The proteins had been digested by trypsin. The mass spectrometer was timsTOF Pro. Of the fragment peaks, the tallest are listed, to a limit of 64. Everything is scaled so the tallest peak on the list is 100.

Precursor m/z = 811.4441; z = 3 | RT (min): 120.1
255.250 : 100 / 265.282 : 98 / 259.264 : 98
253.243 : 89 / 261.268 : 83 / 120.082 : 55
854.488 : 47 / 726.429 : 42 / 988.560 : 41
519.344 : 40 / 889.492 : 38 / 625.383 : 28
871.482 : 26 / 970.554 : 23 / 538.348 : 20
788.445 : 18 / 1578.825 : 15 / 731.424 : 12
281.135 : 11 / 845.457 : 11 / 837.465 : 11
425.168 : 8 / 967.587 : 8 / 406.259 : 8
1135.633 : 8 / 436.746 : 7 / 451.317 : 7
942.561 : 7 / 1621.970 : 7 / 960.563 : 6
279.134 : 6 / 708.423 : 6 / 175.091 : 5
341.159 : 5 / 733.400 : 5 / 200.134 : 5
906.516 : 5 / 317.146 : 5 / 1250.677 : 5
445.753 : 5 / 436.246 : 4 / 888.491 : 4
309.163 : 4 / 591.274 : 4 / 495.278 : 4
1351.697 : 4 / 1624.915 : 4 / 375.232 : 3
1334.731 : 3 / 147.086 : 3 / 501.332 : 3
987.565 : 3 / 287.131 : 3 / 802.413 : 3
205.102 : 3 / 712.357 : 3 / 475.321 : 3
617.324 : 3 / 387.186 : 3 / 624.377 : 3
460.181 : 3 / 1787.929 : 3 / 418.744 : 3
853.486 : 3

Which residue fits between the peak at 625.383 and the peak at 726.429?
That is a gap of 101.046, so it matches threonine (T) (residue mass 101.048).

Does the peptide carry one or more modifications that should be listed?
Yes, the peptide is modified: a TMTpro tag on the N-terminus and a TMTpro tag on K17.

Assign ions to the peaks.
{"451.317": "y1 +K[TMTpro]", "538.348": "y2 +S", "625.383": "y3 +S", "726.429": "y4 +T", "854.488": "y5 +Q", "406.259": "b1 +[TMTpro]-T", "519.344": "b2 +L", "731.424": "b4 +PD", "788.445": "b5 +G", "889.492": "b6 +T", "988.560": "b7 +V", "1135.633": "b8 +F", "1351.697": "b10 +DT", "1578.825": "b12 +NI", "708.423": "y4-H2O", "837.465": "y5-NH3", "418.744": "y5-H2O++", "501.332": "b2-H2O", "871.482": "b6-H2O", "970.554": "b7-H2O", "960.563": "a7", "317.146": "internal QTS", "120.082": "imm. F"}

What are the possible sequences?
[TMTpro]-TLPDGTVFDTNIQTSSK[TMTpro]
Match confidence: 99%

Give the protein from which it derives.
peptidylprolyl isomerase (Fkbp3, A0A8C2MYU6), residues 138 to 154; the same sequence is also encoded elsewhere (other genes: 1).